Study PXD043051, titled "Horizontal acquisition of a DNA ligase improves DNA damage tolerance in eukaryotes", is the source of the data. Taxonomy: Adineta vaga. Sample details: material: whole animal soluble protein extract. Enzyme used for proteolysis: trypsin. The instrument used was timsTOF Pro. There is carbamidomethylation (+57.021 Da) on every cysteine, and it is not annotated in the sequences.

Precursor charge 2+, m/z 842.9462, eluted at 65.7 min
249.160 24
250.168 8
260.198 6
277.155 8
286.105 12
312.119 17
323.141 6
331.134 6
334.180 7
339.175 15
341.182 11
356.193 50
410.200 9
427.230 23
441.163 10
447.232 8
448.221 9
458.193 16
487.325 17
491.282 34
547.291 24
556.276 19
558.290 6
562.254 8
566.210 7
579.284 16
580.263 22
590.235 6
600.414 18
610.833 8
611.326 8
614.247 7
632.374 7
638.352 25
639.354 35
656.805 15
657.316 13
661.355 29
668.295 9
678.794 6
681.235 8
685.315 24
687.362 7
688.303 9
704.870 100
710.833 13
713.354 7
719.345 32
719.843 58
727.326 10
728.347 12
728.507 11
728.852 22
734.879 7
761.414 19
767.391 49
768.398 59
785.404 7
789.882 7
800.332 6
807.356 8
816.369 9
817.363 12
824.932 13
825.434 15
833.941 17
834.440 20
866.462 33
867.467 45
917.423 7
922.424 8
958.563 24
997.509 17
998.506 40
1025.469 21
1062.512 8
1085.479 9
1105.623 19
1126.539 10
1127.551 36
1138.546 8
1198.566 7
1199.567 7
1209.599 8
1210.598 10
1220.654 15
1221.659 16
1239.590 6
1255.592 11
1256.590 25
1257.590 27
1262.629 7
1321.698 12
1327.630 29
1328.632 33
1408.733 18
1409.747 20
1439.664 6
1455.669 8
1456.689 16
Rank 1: YLSTDFDDKINLLK
Probability correct: 99%
Elemental formula: C77H121N17O25
Calculated monoisotopic mass: 1683.8720 Da
Precursor error: +3.5 ppm
Intensity explained: 29%
Backbone bonds with an ion: 11 of 13
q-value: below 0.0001
Residues the ladder does not order: L13-K14
Peak annotations:
- a2, 249.160
- y2, 260.198
- b2, 277.155
- b4-H2O, 447.232
- y4, 487.325
- b5-H2O, 562.254
- b5, 580.263
- y5, 600.414
- y10++, 610.833
- b11++, 656.805
- y11++, 661.355
- y12++, 704.870
- b12++, 713.354
- b6, 727.326
- y6, 728.507
- y13++, 761.414
- precursor-H2O++, 833.941
- precursor-NH3++, 834.440
- y8, 958.563
- b9, 1085.479
- y9, 1105.623
- b10, 1198.566
- b10 iso1, 1199.567
- y10, 1220.654
- y10 iso1, 1221.659
- y11, 1321.698
- y12, 1408.733
- y12 iso1, 1409.747
Probably co-isolated: NIQAEEMVEFSSGLK [z=2] - b3 356.193, b4 427.230, y5 491.282, b5 556.276, y6 638.352, b6 685.315, y7 767.391, y8 866.462, y9 997.509, y11 1255.592